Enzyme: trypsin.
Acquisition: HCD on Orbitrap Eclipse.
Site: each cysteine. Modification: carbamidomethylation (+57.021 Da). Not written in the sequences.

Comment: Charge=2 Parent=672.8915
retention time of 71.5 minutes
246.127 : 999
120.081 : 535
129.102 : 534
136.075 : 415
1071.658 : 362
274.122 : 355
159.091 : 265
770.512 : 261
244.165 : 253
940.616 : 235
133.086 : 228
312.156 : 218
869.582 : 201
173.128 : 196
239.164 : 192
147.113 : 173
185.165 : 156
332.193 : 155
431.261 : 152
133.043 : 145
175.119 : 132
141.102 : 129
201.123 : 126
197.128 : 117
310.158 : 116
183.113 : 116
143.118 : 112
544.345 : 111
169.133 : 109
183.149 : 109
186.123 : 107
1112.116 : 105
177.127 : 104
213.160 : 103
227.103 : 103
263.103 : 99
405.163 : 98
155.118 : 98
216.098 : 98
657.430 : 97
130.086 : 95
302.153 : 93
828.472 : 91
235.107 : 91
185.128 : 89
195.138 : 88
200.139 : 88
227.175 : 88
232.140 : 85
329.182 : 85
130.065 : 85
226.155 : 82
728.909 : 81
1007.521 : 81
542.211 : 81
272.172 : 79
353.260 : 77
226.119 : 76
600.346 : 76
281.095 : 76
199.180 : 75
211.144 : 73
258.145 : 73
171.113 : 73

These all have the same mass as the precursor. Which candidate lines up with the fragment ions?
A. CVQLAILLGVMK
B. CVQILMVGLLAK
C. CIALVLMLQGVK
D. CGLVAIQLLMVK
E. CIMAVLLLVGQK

Option E: CIMAVLLLVGQK.

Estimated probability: 0.99
Ion assignments: y1-H2O+ = 129.102 | y1-NH3+ = 130.086 | a1+ = 133.043 | y1+ = 147.113 | a2+ = 246.127 | y2-NH3+ = 258.145 | b2+ = 274.122 | internal-MAV = 302.153 | y3+ = 332.193 | b3+ = 405.163 | y4+ = 431.261 | y5+ = 544.345 | y6+ = 657.430 | y7+ = 770.512 | y8+ = 869.582 | y9+ = 940.616 | y10+ = 1071.658